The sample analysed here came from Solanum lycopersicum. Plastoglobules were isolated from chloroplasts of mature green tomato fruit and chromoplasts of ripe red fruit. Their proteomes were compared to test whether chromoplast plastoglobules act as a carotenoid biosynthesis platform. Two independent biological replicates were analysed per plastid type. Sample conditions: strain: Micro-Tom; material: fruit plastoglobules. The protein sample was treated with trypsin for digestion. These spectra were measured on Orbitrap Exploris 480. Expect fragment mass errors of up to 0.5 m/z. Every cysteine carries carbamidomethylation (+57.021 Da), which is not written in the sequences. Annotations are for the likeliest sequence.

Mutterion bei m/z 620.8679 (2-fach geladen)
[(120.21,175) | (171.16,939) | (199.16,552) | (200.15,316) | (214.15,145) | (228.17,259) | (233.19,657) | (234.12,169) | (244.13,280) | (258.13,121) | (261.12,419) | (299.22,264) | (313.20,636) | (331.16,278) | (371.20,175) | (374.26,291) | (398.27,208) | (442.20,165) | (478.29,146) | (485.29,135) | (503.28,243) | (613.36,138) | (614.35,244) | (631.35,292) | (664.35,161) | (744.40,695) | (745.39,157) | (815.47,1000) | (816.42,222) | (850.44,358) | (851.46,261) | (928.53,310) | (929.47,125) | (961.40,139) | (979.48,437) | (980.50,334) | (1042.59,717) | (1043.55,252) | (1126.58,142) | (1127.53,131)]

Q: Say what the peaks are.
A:
- a2, 171.16
- b2, 199.16
- y3-NH3, 244.13
- y3, 261.12
- b3, 313.20
- y4, 374.26
- a4, 398.27
- y5-H2O, 485.29
- y5, 503.28
- y6-H2O, 613.36
- y6-NH3, 614.35
- y6, 631.35
- y7, 744.40
- y7+i, 745.39
- y8, 815.47
- y8+i, 816.42
- b8-NH3, 850.44
- y9, 928.53
- y9+i, 929.47
- y10, 1042.59
- y10+i, 1043.55

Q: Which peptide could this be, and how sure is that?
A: VVNLAIQELGGK (prob. 99%)

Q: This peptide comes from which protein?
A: Lactoylglutathione lyase (LOC101251054, A0A3Q7FS97), residues 240 to 251.